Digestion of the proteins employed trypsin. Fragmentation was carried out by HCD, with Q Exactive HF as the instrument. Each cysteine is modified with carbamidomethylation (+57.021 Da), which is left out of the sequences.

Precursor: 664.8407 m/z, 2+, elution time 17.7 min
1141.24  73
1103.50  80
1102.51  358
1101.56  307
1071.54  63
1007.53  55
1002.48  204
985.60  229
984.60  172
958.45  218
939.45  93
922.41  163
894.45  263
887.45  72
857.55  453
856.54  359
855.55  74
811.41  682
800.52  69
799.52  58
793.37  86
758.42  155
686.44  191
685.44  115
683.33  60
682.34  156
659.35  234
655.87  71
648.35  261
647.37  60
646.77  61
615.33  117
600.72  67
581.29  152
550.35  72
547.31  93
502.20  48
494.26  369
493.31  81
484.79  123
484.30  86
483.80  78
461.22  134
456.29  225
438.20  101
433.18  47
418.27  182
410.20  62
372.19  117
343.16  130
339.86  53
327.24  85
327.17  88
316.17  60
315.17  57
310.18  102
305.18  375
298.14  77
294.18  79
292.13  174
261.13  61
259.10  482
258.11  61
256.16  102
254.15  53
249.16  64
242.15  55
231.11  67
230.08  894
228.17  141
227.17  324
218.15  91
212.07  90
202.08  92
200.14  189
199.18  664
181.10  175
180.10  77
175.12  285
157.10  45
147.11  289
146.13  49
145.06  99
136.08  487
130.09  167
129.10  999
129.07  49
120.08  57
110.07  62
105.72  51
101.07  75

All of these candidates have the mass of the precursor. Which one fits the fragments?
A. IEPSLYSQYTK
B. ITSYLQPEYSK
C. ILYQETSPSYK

Candidate C: ILYQETSPSYK.

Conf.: confident
Annotation:
* 129.10 = y1-H2O
* 199.18 = a2
* 136.08 = immonium Y
* 494.26 = y4
* 1102.51 = y9
* 227.17 = b2
* 147.11 = y1
* 1002.48 = b9-NH3
* 130.09 = y1-NH3
* 922.41 = y8-NH3
* 682.34 = y6
* 581.29 = y5
* 461.22 = y8-H2O(2+)
* 310.18 = y2
* 939.45 = y8
* 793.37 = y7-H2O
* 101.07 = immonium Q